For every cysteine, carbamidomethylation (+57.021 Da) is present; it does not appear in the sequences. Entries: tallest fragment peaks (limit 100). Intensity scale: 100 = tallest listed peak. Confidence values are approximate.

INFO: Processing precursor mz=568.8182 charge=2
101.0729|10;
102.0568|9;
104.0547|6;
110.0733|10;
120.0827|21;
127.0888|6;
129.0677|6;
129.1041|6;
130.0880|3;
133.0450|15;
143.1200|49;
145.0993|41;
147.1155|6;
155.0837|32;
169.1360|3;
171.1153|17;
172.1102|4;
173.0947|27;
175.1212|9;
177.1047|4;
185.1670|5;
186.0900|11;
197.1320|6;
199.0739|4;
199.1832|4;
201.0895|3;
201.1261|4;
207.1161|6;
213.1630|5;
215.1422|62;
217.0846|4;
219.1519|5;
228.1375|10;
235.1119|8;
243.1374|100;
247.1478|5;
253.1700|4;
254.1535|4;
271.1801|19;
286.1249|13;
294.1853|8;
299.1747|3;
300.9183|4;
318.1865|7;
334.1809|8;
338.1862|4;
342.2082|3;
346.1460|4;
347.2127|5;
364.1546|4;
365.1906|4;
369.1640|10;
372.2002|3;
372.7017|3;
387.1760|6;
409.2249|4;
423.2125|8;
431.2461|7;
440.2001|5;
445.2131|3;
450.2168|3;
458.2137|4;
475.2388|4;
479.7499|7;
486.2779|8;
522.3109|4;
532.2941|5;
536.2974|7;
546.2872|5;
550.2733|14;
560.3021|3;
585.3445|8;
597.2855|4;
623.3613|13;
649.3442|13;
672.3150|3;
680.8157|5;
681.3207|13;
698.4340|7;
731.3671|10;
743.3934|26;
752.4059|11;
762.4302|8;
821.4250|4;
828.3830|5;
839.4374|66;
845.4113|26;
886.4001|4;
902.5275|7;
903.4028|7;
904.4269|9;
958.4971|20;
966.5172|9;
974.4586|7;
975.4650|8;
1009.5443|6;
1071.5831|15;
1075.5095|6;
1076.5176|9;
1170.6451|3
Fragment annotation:
y1	147.1155
y3	365.1906
y5	550.2733
y6	649.3442
y7	762.4302
y9	966.5172
b2	171.1153
b3	228.1375
y1-18	129.1041
y1-17	130.0880
y4-18	475.2388
y5-64	486.2779
y6-64	585.3445
y7-64	698.4340
y9-64	902.5275
a2	143.1200
precursor-17(2+)	560.3021
imm. Q	101.0729
imm. M	104.0547
imm. F	120.0827
Match: AVGFLVGQAM[+15.9949]K, almost certain, 99%
Chemical formula: C51H85N13O14S
Mass error: +14.0 ppm
Bonds covered: 7 of 10
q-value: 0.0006
Organism: Brochothrix thermosphacta
Precursor neutral mass: 1135.622 Da
Residues the ladder does not order: A1-V2, G7-Q8, A9-M10
Probable co-eluting peptide: TAESFVLINGQHAYR/3 at m/z 569.30, with b2 173.0947, y1 175.1212, y2 338.1862, y3 409.2249, y4 546.2872, y6 731.3671, y7 845.4113, y8 958.4971, y9 1071.5831

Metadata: Recorded for this sample: material: bacterial cells; medium: meat simulation medium; time: exponential growth phase. Enzyme: trypsin. Peptides were fragmented with HCD and the spectra were recorded on Q Exactive HF-X.